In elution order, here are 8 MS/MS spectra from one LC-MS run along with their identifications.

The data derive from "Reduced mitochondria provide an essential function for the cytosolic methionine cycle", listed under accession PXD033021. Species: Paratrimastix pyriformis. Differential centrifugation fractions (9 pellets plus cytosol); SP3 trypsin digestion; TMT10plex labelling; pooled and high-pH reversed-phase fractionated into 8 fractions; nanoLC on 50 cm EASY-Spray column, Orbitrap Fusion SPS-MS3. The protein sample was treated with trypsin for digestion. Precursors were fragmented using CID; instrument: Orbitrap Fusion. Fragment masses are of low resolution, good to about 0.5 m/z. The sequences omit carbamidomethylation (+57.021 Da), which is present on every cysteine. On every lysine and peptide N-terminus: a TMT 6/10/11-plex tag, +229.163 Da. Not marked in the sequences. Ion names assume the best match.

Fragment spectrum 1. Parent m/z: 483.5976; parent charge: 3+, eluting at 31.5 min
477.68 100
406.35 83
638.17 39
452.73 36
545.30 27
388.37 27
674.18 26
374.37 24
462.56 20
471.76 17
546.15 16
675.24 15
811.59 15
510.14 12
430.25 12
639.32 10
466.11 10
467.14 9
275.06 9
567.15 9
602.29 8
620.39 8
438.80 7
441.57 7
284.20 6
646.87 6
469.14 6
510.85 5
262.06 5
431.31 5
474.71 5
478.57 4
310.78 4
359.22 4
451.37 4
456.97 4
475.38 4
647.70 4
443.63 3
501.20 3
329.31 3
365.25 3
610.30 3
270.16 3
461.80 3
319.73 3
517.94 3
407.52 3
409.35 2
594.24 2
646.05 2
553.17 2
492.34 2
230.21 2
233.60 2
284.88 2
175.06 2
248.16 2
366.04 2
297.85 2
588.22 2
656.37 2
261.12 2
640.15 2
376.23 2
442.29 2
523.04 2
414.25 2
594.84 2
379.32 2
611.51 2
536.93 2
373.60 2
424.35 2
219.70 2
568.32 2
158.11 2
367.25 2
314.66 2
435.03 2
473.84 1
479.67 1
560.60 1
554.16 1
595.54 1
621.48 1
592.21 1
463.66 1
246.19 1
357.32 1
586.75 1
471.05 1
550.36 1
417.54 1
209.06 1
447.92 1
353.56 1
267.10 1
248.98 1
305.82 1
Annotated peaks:
175.06 y(1)
359.22 y(3)
430.25 y(4)
545.30 y(5)
674.18 y(6)
406.35 y(7)(2+)
441.57 y(8)(2+)
374.37 y(10)(3+)
466.11 b(2)
567.15 b(3)
388.37 b(5)(2+)
452.73 b(6)(2+)
510.14 b(7)(2+)
602.29 b(9)(2+)
638.17 b(4) or b(10)(2+)
477.68 prec-18(3+)
431.31 y(4) M+1
568.32 b(3) M+1
675.24 y(6) M+1
Proposed peptide: VHTAHEDAIAR (prob. 99%)

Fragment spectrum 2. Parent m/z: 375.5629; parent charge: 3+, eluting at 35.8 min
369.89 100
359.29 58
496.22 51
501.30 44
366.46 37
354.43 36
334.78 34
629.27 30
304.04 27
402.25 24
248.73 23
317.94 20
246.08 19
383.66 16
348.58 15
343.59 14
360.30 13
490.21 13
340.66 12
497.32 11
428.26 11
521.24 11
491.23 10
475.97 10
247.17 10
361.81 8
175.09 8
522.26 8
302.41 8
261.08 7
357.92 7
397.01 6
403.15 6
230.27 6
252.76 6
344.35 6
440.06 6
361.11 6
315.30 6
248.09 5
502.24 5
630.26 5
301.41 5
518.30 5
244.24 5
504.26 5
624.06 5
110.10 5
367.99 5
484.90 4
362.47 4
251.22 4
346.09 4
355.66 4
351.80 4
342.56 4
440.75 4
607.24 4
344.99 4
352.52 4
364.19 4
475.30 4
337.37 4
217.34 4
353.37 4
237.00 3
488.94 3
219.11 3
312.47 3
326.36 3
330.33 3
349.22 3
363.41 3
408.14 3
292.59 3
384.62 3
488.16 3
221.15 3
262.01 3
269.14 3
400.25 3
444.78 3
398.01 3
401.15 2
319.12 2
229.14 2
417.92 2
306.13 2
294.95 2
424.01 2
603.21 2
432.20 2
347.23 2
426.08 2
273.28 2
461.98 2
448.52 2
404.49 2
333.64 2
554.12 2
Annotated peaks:
175.09 y(1)
246.08 y(2)
359.29 y(3)
496.22 y(4)
248.73 y(4)(2+)
402.25 b(2)
501.30 b(3)
629.27 b(4)
383.66 b(5)(2+)
475.97 b(7)(2+)
369.89 prec-18(3+)
110.10 H immonium
360.30 y(3) M+1
403.15 b(2) M+1
497.32 y(4) M+1
502.24 b(3) M+1
630.26 b(4) M+1
Proposed peptide: TAVQHLAR (prob. 99%)

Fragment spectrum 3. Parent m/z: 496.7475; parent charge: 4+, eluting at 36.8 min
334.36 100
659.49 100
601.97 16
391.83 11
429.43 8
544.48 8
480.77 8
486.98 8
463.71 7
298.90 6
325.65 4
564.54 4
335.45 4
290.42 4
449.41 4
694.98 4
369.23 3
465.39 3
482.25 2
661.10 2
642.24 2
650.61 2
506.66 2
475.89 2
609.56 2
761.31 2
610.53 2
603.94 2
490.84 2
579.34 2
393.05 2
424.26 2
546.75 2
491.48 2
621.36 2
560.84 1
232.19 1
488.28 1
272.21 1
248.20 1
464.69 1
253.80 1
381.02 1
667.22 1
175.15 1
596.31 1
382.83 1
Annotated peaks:
334.36 y(6)(2+)
391.83 y(7)(2+)
449.41 y(8)(2+)
506.66 y(9)(2+)
564.54 y(10)(2+)
429.43 b(5)(2+)
544.48 b(7)(2+)
601.97 b(8)(2+)
659.49 b(9)(2+)
694.98 b(10)(2+)
Proposed peptide: RLENDDDDDAPARPR (prob. 99%)

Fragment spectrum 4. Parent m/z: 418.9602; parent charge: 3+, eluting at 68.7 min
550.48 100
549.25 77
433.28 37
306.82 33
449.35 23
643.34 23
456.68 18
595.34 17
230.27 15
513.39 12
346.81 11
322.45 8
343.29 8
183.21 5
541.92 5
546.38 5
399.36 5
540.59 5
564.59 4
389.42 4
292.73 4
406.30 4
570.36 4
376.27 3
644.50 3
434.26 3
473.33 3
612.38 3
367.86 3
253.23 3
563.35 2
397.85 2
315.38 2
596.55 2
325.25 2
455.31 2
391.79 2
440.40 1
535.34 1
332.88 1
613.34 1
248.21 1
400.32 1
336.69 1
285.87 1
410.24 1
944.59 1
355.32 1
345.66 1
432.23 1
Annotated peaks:
376.27 y(1)
433.28 y(2)
546.38 y(3)
643.34 y(4)
322.45 y(4)(2+)
456.68 y(6)(2+)
343.29 b(1)
612.38 b(3)
306.82 b(3)(2+)
595.34 b(3)-17
434.26 y(2) M+1
613.34 b(3) M+1
644.50 y(4) M+1
Proposed peptide: IIRPIGK (prob. 90%); else LIRPLGK (prob. 5%)
The sequence fits with Ile and with Leu.

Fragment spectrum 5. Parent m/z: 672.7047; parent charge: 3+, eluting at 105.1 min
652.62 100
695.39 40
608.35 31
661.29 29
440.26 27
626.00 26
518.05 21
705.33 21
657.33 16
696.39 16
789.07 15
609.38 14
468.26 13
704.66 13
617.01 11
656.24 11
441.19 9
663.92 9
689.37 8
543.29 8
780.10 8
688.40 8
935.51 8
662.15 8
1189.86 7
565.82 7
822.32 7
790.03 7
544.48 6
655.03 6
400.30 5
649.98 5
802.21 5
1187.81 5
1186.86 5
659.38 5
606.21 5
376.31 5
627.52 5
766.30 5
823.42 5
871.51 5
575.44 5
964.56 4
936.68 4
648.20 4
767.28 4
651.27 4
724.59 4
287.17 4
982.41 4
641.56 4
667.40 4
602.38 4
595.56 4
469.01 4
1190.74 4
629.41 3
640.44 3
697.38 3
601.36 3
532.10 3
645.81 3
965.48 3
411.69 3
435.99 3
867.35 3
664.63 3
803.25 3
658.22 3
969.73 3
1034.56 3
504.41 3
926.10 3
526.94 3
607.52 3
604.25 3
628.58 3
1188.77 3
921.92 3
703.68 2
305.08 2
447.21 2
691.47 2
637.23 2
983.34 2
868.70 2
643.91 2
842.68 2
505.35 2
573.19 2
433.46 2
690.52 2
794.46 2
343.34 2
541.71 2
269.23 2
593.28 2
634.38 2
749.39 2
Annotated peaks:
343.34 y(3)
440.26 y(4)
608.35 y(6)
695.39 y(7)
982.41 y(10)
604.25 b(4)
935.51 b(7)
468.26 b(7)(2+)
1034.56 b(8)
518.05 b(8)(2+)
626.00 b(10)(2+)
661.29 b(11)(2+)
705.33 b(12)(2+)
789.07 b(14)(2+)
749.39 y(8)-17
657.33 b(5)-18
617.01 b(10)-18(2+)
652.62 b(11)-18(2+)
441.19 y(4) M+1
609.38 y(6) M+1
658.22 b(5)-18 M+1
696.39 y(7) M+1
936.68 b(7) M+1
983.34 y(10) M+1
Proposed peptide: TTATAFLVDTASPAPPAR (prob. 99%)

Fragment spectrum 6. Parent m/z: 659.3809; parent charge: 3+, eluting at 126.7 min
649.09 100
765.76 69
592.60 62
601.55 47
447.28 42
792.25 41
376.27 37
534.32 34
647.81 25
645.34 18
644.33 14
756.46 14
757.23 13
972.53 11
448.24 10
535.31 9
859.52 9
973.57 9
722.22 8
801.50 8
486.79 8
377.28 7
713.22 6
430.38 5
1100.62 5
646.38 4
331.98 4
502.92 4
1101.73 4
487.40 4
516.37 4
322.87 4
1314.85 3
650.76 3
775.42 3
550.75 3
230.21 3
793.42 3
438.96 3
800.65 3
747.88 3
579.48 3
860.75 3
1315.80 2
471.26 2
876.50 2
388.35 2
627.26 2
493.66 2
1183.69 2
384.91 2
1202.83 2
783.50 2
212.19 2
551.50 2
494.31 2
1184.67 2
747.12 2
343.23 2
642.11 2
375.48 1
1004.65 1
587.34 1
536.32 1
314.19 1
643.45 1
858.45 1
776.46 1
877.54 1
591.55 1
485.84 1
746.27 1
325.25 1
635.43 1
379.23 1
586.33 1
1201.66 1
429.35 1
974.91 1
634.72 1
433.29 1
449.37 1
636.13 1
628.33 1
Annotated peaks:
376.27 y(1)
447.28 y(2)
534.32 y(3)
775.42 y(5)
388.35 y(5)(2+)
876.50 y(6)
438.96 y(6)(2+)
502.92 y(7)(2+)
471.26 b(2)
972.53 b(6)
486.79 b(6)(2+)
1100.62 b(7)
1201.66 b(8)
601.55 b(8)(2+)
1314.85 b(9)
722.22 b(10)(2+)
765.76 b(11)(2+)
516.37 y(3)-18
644.33 y(4)-18
645.34 y(4)-17
592.60 b(8)-18(2+)
649.09 b(9)-18(2+)
756.46 b(11)-18(2+)
792.25 b(12)-18(2+)
859.52 b(5) or y(6)-17
377.28 y(1) M+1
448.24 y(2) M+1
535.31 y(3) M+1
646.38 y(4)-17 M+1
776.46 y(5) M+1
877.54 y(6) M+1
1101.73 b(7) M+1
1315.80 b(9) M+1
Proposed peptide: IQDCLIQTLQSAK (prob. 99%)

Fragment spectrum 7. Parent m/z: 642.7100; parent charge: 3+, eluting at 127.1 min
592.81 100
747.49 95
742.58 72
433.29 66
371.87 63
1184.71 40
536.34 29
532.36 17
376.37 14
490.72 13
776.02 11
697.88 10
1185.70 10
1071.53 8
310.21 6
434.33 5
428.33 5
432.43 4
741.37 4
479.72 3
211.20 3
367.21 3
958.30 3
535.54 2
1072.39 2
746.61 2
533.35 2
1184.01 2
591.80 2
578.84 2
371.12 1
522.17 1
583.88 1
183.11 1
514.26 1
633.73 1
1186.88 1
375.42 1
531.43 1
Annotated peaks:
376.37 y(1)
433.29 y(2)
532.36 y(3)
742.58 y(5)
371.87 y(5)(2+)
428.33 y(6)(2+)
958.30 b(7)
479.72 b(7)(2+)
1071.53 b(8)
1184.71 b(9)
592.81 b(9)(2+)
697.88 b(11)(2+)
747.49 b(12)(2+)
776.02 b(13)(2+)
536.34 b(8)(2+) or b(4)-18
434.33 y(2) M+1
533.35 y(3) M+1
1072.39 b(8) M+1
1185.70 b(9) M+1
Proposed peptide: VAGPDECLIPLVGK (prob. 90%)

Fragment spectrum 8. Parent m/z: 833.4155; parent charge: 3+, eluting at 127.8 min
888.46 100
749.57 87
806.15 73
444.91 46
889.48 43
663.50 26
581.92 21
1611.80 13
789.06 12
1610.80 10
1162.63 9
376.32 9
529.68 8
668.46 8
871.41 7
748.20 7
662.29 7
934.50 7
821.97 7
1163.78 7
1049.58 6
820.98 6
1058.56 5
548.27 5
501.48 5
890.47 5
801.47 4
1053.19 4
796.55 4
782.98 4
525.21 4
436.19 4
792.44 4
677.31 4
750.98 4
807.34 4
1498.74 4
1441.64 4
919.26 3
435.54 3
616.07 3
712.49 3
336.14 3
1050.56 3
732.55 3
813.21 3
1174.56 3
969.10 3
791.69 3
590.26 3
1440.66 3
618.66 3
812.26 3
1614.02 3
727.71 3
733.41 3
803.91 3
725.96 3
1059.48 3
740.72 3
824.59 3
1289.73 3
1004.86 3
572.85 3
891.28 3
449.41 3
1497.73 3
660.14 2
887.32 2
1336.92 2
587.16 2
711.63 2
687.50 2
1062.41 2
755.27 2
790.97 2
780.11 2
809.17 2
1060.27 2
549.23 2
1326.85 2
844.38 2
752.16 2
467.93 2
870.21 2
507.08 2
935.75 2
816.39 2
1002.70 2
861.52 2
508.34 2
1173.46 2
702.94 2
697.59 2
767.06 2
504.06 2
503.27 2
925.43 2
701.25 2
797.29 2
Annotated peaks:
376.32 y(1)
548.27 y(3)
662.29 y(4)
888.46 y(6)
444.91 y(6)(2+)
1058.56 y(8)
529.68 y(8)(2+)
782.98 y(12)(2+)
503.27 b(2)
590.26 b(3)
677.31 b(4)
934.50 b(6)
1049.58 b(7)
1162.63 b(8)
581.92 b(8)(2+)
663.50 b(9)(2+)
1440.66 b(10)
1497.73 b(11)
749.57 b(11)(2+)
1610.80 b(12)
806.15 b(12)(2+)
871.41 y(6)-17
549.23 y(3) M+1
889.48 y(6) M+1
1050.56 b(7) M+1
1059.48 y(8) M+1
1163.78 b(8) M+1
Proposed peptide: CISSAWDIYDGLPENGDK (prob. 99%)